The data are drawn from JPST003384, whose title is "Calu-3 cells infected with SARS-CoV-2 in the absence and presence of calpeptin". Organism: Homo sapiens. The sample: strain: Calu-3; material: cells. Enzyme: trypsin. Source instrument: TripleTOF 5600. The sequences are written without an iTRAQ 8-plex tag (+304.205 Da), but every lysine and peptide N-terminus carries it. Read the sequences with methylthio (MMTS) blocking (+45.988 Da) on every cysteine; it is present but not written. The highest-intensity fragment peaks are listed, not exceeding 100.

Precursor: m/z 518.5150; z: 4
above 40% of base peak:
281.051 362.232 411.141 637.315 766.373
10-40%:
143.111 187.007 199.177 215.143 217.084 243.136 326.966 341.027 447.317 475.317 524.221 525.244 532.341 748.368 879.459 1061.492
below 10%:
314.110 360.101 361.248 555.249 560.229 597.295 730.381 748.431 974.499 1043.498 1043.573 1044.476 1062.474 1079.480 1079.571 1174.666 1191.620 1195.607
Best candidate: GLGTDEDSLIEIICSR, very strong
Mods: only the fixed ones
Theoretical neutral mass: 2070.0280 Da
Matched intensity: 58%
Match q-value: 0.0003
Observed mass: 2070.031 Da
Order taken from the database: T4-D7, S8-L9, C14-R16
Ion assignments: 362.232 = b1 | 766.373 = y6 | 637.315 = y5 | 411.141 = y3 | 475.317 = b2 | 532.341 = b3 | 447.317 = a2 | 217.084 = internal-TD | 1061.492 = b8-H2O | 243.136 = internal-IE | 879.459 = y7 | 360.101 = internal-DED | 1079.571 = y9 | 974.499 = y8-H2O